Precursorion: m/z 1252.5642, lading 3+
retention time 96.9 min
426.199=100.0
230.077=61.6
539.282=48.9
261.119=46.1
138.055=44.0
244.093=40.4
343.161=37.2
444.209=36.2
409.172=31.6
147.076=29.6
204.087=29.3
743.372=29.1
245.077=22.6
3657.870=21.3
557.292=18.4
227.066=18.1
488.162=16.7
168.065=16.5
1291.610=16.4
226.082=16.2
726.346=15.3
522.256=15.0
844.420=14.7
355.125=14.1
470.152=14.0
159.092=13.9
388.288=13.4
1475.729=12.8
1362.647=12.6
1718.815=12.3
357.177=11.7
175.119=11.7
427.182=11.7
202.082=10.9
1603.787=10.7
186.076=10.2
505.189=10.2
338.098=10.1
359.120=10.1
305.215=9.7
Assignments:
147.076	y1
159.092	W immonium
202.082	a2
227.066	int ED-18
230.077	b2
244.093	y2-17
245.077	int ED
261.119	y2
305.215	tag ion
343.161	b3
357.177	int LQD
359.120	int DEN
426.199	b4-18
427.182	b4-17
444.209	b4
488.162	y4-17
505.189	y4
539.282	b5-18
557.292	b5
726.346	b6-17
743.372	b6
844.420	b7
Shortlist:
- DNLTLWTSDMQGDGEEQNK(+304.21)EALQDVEDENQ, strong, 90%
Monoisotopic mass: 3754.6713 Da | Precursor error: -0.1 ppm | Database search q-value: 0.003 | Protein match: 14-3-3 protein epsilon (Ywhae, P62260) | Protein's organism: Rattus norvegicus | Order taken from the database: D1-N2, S8-E26, D27-E28

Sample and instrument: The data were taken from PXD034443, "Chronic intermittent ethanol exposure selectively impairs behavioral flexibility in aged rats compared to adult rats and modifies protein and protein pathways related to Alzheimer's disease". Taxonomy: Rattus norvegicus. Sample conditions: material: hippocampus; time: young adult (8 weeks old at start); tmt mix: ethanol gavage and water gavage rats; fraction: 1. Digestion: trypsin. The peptides were measured on Q Exactive HF.